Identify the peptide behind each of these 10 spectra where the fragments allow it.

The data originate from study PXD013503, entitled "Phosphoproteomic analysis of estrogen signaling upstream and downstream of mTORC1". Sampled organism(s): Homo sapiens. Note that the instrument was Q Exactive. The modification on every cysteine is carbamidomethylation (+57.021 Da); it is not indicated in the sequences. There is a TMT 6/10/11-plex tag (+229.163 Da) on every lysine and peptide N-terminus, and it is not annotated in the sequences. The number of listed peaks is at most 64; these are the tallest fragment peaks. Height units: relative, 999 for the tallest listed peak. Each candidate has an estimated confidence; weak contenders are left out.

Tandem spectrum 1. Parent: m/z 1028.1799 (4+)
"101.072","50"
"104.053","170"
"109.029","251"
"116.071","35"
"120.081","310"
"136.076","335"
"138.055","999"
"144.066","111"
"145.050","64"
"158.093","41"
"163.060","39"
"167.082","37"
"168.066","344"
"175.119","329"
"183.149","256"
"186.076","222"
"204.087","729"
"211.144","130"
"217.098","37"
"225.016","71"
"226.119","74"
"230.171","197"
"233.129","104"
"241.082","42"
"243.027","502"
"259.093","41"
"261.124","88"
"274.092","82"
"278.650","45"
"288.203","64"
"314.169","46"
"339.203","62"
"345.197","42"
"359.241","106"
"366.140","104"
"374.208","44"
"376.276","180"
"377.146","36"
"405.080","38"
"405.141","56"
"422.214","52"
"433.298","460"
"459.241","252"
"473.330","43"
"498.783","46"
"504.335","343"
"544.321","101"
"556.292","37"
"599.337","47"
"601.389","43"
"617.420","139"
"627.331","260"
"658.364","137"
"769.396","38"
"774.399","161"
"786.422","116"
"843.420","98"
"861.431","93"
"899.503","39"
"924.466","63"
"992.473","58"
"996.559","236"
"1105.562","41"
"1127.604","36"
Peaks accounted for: none made
Peptide call: not identified

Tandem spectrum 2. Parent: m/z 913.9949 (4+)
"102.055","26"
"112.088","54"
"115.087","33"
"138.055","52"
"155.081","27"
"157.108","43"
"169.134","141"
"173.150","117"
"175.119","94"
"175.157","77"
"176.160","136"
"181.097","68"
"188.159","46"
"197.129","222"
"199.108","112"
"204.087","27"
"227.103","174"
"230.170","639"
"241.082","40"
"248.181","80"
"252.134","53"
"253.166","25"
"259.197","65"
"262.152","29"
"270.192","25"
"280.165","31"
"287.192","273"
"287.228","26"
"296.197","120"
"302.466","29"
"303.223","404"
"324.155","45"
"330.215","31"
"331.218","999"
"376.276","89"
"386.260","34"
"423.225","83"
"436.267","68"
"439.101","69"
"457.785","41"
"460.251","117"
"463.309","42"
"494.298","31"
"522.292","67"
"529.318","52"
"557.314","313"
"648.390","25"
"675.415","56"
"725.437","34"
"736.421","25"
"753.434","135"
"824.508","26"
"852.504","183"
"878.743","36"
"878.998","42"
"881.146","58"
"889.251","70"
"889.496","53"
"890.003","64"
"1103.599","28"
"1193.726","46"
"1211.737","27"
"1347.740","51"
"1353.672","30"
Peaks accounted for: none made
Peptide call: no reliable match

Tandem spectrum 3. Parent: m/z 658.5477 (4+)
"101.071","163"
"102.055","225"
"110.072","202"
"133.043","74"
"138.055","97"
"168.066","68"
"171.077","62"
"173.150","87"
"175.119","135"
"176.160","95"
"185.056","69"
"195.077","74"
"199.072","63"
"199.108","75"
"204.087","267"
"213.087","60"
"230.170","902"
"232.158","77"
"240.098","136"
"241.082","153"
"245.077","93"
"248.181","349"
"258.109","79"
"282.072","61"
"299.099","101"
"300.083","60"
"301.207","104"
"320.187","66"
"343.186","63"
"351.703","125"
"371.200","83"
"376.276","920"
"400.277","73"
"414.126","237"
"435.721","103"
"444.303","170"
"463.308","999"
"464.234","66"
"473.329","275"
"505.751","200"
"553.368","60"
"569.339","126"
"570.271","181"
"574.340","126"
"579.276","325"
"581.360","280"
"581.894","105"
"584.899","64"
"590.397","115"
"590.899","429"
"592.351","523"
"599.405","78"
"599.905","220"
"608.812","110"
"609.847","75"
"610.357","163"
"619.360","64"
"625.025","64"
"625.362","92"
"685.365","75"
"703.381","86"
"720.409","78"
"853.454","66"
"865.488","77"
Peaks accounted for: none made
Peptide call: no reliable match

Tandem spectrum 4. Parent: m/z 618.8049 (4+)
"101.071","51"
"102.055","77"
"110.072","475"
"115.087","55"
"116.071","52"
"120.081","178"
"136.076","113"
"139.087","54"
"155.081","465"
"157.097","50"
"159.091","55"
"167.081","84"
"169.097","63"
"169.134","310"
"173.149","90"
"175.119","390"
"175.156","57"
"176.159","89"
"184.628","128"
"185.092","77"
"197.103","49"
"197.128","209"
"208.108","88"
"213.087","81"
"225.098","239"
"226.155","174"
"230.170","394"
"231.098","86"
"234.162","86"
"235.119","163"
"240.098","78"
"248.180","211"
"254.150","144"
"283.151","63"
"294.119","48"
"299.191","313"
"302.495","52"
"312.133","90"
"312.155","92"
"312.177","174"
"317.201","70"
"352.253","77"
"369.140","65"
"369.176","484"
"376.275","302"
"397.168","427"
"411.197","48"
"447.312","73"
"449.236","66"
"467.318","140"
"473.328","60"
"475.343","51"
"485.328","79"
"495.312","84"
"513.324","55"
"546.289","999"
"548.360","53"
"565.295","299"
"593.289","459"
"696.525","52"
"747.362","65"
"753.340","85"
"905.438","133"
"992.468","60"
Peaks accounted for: none made
Peptide call: unassigned

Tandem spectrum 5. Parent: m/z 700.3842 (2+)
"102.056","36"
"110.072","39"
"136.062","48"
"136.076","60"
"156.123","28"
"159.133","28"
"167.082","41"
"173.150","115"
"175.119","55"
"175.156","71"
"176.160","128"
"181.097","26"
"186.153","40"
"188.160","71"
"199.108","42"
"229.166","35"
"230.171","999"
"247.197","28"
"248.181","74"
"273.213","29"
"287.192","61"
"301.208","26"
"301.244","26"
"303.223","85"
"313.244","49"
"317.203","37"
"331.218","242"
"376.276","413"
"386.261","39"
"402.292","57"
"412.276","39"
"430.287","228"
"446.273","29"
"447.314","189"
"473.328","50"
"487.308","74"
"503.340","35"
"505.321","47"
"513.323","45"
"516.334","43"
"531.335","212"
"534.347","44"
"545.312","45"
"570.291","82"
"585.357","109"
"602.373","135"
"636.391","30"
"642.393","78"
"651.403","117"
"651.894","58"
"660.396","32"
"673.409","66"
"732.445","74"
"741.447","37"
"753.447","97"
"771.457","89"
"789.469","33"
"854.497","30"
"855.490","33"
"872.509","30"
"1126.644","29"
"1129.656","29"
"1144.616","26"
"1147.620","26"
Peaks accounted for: y1 at 376.276, y2 at 447.314, y3 at 534.347, b1 at 331.218, b2 at 430.287, b3 at 531.335, y3-18 at 516.334, y6-98 at 771.457, y7-98 at 872.509, b2-18 at 412.276, b3-18 at 513.323, a1 at 303.223, a2 at 402.292, a3 at 503.340, intact tag at 230.171
Peptide call: TVTPAS[+79.9663]SAK (favoured, 70%); alternatively TVTPASS[+79.9663]AK (outside chance, 20%); alternatively TVT[+79.9663]PASSAK (outside chance, 10%)
The fragments leave the site open.

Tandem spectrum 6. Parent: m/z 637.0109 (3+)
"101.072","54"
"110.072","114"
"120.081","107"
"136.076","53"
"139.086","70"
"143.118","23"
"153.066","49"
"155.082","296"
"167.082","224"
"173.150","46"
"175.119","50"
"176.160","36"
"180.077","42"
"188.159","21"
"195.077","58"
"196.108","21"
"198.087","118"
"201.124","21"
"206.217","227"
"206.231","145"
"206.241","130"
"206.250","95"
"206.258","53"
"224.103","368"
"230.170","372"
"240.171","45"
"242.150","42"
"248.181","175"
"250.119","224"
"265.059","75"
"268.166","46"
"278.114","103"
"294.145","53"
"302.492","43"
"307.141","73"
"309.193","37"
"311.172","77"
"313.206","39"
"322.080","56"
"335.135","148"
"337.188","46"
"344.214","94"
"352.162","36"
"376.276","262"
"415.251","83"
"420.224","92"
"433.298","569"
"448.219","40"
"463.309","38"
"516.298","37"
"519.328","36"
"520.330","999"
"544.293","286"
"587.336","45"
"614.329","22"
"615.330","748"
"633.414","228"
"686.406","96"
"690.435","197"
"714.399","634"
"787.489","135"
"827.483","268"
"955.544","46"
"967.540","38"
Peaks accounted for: y1 at 376.276, y2 at 433.298, y3 at 520.330, y4 at 633.414, y5 at 690.435, y6 at 787.489, b1 at 344.214, b2 at 415.251, b3 at 544.293, b4 at 615.330, b5 at 714.399, b6 at 827.483, b7 at 955.544, a3 at 516.298, a4 at 587.336, a5 at 686.406, int. PG at 155.082, int. LS at 201.124, int. LQ at 242.150, int. S[+79.9663]P at 265.059, int. PGL at 268.166, int. S[+79.9663]PG at 322.080, imm Q at 101.072, intact tag at 230.170
Peptide call: NAEAVLQS[+79.9663]PGLSGK (secure, 99%)

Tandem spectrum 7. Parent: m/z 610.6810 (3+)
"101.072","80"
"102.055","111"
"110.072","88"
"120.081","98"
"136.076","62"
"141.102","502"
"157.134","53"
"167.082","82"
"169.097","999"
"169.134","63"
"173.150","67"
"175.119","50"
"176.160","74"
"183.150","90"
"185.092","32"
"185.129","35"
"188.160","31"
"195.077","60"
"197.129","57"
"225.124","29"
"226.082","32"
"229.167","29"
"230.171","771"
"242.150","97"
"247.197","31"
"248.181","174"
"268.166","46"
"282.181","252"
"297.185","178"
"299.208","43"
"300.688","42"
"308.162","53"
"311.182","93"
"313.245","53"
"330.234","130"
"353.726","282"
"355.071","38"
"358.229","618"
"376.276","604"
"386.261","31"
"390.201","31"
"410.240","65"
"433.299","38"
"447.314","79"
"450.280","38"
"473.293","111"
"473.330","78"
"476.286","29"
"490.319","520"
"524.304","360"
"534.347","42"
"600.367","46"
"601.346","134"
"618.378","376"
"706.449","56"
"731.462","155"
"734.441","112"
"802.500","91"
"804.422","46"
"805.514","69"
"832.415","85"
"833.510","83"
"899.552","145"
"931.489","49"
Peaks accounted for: y1 at 376.276, y2 at 490.319, y3 at 618.378, y4 at 731.462, y5 at 802.500, y6 at 899.552, y6(2+) at 450.280, b1 at 358.229, b5 at 832.415, b6 at 931.489, y2-17 at 473.293, y3-18 at 600.367, y3-17 at 601.346, b3-98 at 524.304, b5-98 at 734.441, b6-98 at 833.510, a1 at 330.234, a5 at 804.422, int. VPA at 268.166, int. PAL at 282.181, int. PALQ at 410.240, imm Q at 101.072, intact tag at 230.171
Peptide call: QPS[+79.9663]PIVPALQNK (secure, 99%)

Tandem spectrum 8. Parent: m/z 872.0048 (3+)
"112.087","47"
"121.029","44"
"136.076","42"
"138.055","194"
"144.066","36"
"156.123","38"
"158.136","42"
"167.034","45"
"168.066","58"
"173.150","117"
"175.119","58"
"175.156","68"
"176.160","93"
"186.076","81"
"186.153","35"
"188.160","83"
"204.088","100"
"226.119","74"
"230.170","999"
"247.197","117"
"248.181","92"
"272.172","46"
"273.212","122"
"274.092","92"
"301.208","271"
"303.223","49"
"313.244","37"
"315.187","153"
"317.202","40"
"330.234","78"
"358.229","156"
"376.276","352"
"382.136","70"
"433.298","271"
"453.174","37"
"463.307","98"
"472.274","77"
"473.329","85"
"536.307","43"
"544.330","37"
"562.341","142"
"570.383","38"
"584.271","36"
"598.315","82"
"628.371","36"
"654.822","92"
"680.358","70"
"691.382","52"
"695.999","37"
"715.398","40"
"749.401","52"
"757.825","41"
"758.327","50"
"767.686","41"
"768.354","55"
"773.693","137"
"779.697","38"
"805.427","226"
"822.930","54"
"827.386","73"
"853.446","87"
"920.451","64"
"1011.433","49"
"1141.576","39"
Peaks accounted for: none made
Peptide call: no confident match

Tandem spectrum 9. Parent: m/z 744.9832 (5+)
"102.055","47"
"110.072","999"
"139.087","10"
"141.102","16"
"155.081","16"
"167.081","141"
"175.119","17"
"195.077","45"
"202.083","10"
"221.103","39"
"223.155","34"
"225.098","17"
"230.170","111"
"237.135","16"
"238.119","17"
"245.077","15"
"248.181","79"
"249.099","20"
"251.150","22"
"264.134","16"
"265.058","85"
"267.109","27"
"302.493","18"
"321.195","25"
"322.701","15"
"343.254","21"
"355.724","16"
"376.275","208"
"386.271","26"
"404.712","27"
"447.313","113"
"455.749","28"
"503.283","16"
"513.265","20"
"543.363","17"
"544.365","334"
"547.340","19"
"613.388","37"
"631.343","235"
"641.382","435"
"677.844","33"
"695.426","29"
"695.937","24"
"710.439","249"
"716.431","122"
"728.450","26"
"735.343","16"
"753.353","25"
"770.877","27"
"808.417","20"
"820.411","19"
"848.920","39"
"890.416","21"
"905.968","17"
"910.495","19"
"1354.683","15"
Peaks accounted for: none made
Peptide call: unidentified

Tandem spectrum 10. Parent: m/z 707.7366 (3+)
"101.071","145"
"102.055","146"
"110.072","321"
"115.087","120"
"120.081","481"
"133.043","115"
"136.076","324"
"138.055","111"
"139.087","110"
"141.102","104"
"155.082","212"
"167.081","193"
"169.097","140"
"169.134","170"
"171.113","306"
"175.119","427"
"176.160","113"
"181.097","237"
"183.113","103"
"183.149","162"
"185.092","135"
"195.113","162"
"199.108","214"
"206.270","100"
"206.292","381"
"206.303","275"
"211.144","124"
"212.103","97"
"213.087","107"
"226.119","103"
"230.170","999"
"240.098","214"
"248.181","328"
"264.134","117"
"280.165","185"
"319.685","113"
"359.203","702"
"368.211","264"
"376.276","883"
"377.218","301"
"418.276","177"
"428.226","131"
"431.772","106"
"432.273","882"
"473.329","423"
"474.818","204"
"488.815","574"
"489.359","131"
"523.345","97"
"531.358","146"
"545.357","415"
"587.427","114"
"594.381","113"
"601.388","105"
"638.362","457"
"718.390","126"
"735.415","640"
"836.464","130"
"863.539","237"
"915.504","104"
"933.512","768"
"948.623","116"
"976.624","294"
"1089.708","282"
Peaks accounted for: none made
Peptide call: not identified